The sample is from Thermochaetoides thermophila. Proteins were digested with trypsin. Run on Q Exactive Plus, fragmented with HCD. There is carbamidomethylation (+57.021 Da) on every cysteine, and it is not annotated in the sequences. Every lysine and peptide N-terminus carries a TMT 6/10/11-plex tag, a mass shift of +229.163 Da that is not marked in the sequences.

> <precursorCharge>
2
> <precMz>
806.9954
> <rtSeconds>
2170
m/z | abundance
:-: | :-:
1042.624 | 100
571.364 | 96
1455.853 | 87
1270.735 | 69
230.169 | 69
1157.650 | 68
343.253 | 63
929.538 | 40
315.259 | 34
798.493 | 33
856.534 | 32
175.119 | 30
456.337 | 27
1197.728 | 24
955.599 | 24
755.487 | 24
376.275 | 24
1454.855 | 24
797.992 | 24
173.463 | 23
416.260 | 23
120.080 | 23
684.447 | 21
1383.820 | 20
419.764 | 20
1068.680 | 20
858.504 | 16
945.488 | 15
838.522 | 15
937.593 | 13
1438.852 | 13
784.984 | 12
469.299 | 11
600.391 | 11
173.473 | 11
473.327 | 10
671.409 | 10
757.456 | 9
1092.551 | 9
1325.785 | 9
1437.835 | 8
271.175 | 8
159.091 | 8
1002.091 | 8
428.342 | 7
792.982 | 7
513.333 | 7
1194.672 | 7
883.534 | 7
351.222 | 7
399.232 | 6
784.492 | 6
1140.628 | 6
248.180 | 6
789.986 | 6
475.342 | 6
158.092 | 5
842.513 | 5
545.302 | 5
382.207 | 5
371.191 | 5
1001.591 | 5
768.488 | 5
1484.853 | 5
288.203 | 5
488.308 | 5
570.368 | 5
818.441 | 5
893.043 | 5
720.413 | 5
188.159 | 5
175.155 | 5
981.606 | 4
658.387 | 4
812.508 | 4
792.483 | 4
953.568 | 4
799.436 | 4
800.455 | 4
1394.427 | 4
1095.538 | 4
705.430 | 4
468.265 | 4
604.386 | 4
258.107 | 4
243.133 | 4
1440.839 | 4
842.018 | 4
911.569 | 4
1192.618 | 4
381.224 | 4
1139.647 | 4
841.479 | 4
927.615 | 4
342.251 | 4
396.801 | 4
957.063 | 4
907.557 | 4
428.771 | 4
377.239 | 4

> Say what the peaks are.
158.092 y1-NH3, 175.119 y1, 230.169 tag ion, 243.133 IE internal, 258.107 EQ internal, 271.175 y2-NH3, 288.203 y2, 315.259 a1, 343.253 b1, 371.191 IEQ internal, 399.232 y3-NH3, 416.260 y3, 428.342 a2, 456.337 b2, 545.302 y4, 571.364 b3, 658.387 y5, 684.447 b4, 755.487 b5, 757.456 y6, 797.992 parent-H2O++, 798.493 parent-H2O++ iso1, 838.522 b6-H2O, 841.479 y7-NH3, 856.534 b6, 858.504 y7, 929.538 y8, 937.593 b7-H2O, 955.599 b7, 1042.624 y9, 1068.680 b8, 1139.647 y10-H2O, 1140.628 y10-NH3, 1157.650 y10, 1197.728 b9, 1270.735 y11, 1325.785 b10

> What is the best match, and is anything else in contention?
LIDIATVIEQIR 99%